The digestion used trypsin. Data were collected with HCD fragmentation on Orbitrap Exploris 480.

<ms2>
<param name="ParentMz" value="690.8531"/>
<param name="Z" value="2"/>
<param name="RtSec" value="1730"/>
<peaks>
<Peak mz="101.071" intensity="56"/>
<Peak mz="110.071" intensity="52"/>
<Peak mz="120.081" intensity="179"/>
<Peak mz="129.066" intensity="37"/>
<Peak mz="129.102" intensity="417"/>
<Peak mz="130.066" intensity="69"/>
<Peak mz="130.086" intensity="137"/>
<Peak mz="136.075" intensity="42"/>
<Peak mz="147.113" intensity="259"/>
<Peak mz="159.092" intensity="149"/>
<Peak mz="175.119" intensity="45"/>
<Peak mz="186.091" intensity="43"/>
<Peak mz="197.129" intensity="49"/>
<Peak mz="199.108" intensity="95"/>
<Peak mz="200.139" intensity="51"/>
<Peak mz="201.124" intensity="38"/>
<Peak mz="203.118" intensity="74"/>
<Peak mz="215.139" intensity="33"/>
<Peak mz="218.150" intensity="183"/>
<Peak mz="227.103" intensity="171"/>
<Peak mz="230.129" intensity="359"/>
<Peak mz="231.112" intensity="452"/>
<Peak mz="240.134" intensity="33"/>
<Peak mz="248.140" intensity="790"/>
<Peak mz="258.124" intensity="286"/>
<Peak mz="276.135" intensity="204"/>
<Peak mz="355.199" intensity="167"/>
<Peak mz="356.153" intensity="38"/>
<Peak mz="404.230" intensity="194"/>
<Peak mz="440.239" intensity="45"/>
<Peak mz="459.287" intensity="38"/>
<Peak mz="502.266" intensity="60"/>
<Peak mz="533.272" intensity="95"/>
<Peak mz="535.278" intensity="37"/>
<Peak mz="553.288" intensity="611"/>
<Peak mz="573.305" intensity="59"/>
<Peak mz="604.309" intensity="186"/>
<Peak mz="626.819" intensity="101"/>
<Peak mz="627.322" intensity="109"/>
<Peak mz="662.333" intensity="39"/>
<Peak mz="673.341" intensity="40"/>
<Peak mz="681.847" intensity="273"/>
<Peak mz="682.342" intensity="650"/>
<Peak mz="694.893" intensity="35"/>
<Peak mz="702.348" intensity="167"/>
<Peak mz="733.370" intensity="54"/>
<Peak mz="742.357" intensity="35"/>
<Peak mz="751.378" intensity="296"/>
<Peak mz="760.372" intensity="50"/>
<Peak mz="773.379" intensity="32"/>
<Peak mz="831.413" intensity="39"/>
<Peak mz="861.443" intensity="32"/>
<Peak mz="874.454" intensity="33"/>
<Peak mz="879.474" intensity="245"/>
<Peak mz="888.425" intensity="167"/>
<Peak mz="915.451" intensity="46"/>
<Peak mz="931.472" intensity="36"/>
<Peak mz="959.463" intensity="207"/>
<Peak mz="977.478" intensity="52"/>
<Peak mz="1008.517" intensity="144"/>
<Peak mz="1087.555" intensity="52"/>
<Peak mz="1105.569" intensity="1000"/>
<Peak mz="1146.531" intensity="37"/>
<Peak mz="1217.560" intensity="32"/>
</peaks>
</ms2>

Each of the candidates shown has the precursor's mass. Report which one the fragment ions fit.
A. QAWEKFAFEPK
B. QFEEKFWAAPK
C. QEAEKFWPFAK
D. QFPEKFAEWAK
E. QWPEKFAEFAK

Answer: D
Matched b and y ions per candidate: 2 for A, 5 for B, 3 for C, 14 for D and 3 for E.

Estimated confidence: confident
Fragment annotation: y1 (147.113); y2 (218.150); y3 (404.230); y4 (533.272); y5 (604.309); y6 (751.378); y7 (879.474); y7++ (440.239); y8 (1008.517); y9 (1105.569); y9++ (553.288); y10++ (626.819); b2 (276.135); b8 (977.478); y1-H2O (129.102); y1-NH3 (130.086); y2-H2O (200.139); y2-NH3 (201.124); y6-H2O (733.370); y9-H2O (1087.555); b2-H2O (258.124); b6-NH3 (760.372); b8-H2O (959.463); b9-NH3 (1146.531); b10-NH3 (1217.560); a1 (101.071); a2 (248.140); precursor-H2O++ (681.847); precursor-NH3++ (682.342); internal PE-CO (199.108); internal PE (227.103); internal PEK (355.199); internal FPEK (502.266); internal PEKFA (573.305); internal PEKFAE (702.348); imm. F (120.081); imm. W (159.092); y10++ isotope (627.322)